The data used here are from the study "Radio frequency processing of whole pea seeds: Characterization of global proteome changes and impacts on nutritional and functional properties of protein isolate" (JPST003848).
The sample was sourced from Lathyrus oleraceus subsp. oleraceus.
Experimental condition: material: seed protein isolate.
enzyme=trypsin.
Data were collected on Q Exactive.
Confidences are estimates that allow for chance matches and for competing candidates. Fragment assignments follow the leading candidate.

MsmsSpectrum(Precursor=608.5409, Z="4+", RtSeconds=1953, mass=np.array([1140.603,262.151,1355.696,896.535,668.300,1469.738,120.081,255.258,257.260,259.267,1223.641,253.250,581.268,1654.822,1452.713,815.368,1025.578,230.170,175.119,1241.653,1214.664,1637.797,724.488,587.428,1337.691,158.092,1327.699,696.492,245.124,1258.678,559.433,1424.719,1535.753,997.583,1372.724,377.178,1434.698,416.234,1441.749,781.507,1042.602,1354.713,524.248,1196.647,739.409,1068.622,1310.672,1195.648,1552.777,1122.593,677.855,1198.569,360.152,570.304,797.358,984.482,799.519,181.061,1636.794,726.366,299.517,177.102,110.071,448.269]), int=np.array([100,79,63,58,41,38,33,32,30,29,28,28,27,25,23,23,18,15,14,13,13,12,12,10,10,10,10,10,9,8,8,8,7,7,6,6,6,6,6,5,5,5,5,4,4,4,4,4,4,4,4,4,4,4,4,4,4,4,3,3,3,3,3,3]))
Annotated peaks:
175.12  y(1) +R
262.15  y(2) +S
377.18  y(3) +D
524.25  y(4) +F
581.27  y(5) +G
668.30  y(6) +S
815.37  y(7) +F
587.43  b(1) +(+229.16)-K(+229.16)
724.49  b(2) +H
781.51  b(3) +G
896.54  b(4) +D
299.52  b(4)^3
1025.58  b(5) +E
1140.60  b(6) +D
1241.65  b(7) +T
1355.70  b(8) +N
1469.74  b(9) +N
158.09  y(1)-NH3
245.12  y(2)-NH3
360.15  y(3)-NH3
797.36  y(7)-H2O
1122.59  b(6)-H2O
1223.64  b(7)-H2O
1337.69  b(8)-H2O
1452.71  b(9)-NH3
726.37  b(9)-H2O^2
1552.78  b(10)-CH4SO
559.43  a(1)
696.49  a(2)
997.58  a(5)
1327.70  a(8)
1441.75  a(9)
110.07  imm(H)
120.08  imm(F)
230.17  cleaved tag
Peptide: (+229.16)-K(+229.16)HGDEDTNNM(+15.99)FSGFDSR (confident, 99%)
PTMs: a TMT 6/10/11-plex tag on the N-terminus, a TMT 6/10/11-plex tag on K1 and oxidation on M10; Calculated monoisotopic mass: 2430.1276 Da; Bonds covered: 16 of 16; Observed mass: 2430.134 Da